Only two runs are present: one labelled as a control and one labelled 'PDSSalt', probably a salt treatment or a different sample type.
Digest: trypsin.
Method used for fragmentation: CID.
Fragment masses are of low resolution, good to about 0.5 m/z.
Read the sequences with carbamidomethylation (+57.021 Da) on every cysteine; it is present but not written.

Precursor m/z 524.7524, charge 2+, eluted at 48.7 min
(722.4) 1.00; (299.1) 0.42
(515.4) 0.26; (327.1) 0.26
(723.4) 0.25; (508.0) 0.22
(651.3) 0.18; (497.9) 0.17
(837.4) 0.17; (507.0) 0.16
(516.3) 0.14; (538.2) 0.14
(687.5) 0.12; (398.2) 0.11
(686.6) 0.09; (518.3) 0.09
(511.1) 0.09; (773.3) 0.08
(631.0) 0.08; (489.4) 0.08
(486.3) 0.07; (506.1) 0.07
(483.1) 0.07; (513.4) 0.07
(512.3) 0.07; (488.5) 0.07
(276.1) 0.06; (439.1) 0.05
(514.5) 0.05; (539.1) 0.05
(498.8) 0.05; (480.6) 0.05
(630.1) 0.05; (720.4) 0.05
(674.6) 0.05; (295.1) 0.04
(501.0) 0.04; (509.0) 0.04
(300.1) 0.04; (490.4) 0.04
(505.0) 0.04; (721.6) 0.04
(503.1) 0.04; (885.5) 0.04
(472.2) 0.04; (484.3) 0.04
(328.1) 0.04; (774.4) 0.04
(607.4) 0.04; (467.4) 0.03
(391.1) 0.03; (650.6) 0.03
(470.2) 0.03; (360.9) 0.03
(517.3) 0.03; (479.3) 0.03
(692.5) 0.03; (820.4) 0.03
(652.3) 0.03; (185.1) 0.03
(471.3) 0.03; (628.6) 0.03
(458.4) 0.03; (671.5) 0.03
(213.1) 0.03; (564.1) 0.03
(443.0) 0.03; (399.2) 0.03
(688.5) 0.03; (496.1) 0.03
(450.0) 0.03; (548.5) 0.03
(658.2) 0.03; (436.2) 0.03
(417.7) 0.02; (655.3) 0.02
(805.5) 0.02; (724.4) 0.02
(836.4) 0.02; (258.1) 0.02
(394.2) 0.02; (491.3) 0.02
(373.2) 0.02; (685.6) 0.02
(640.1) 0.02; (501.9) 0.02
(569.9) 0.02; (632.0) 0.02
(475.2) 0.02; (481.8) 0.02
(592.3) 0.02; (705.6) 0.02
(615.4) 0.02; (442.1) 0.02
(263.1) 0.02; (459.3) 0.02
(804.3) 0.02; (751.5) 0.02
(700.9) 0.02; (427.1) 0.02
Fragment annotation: y2 +EK at 276.1, y3 +D at 391.1, y4 +F at 538.2, y5 +I at 651.3, y6 +A at 722.4, y7 +Y at 885.5, b2 +YY at 327.1, b3 +A at 398.2, b4 +I at 511.1, b6 +FD at 773.3, y2-18 at 258.1, y3-18 at 373.2, a2 at 299.1, b3 iso1 at 399.2, y4 iso1 at 539.1, y5 iso1 at 652.3, y6 iso1 at 723.4, b6 iso1 at 774.4
ID: YYAIFDEK
Match confidence: 99%
Mods: none
Molecular formula: C51H69N9O15
Intensity explained: 42%
Neutral mass: 1047.490 Da
Stretches of unproven order: E7-K8